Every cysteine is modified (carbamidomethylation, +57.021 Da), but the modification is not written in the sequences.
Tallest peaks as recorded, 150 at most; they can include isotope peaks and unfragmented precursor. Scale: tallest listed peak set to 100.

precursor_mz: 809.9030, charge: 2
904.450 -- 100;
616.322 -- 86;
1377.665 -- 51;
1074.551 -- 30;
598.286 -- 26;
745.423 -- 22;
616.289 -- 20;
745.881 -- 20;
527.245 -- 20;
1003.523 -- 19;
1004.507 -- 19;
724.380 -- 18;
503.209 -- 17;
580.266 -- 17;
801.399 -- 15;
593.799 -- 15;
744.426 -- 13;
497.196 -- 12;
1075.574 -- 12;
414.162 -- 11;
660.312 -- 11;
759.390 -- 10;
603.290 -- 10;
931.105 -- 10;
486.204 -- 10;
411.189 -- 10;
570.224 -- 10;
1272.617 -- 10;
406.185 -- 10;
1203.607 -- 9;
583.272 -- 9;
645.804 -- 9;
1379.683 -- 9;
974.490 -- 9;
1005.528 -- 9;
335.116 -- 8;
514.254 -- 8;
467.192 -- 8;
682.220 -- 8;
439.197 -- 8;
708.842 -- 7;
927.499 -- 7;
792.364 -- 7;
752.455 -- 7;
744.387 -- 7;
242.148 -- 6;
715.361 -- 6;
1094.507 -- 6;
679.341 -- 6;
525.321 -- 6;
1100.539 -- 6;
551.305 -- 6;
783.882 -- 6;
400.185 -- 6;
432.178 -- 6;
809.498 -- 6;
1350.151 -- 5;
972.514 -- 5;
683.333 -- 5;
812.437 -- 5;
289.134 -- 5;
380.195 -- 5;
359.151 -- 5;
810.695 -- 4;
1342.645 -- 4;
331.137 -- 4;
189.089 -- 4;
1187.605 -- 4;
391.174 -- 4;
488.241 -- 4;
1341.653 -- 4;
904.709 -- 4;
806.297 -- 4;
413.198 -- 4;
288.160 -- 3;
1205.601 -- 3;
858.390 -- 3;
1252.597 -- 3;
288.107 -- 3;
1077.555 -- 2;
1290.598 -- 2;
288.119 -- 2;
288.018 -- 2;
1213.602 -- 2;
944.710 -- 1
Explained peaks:
  242.148 b3
  288.119 int. SEA
  289.134 int. CK
  406.185 y3
  527.245 b6-H2O
  593.799 y10-NH3²⁺
  598.286 b7-H2O
  616.289 b7
  616.322 y5
  715.361 b8
  744.426 y6
  745.881 y13²⁺
  801.399 prec-NH3²⁺
  904.450 y7
  1003.523 y8
  1074.551 y9
  1100.539 b11
  1203.607 y10
  1213.602 b12
  1272.617 y11-H2O
  1377.665 y12
Suggested sequence: GAISSEAVCKPLCAR, high, 99%
Modified residues: only the fixed ones
Chemical formula: C66H115N21O22S2
Error: -3.2 ppm
From protein: Carbohydrate sulfotransferase 6 (CHST6, Q9GZX3)
Measured neutral mass: 1617.791 Da
Residues the ladder does not order: G1-A2, C13-R15

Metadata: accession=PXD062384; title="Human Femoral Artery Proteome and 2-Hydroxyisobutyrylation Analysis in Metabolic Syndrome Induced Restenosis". The analysed material came from Homo sapiens. The proteins underwent trypsin digestion. Instrument used: timsTOF Pro. Multiply charged fragments may be listed at their singly charged m/z, since the data were charge-deconvoluted.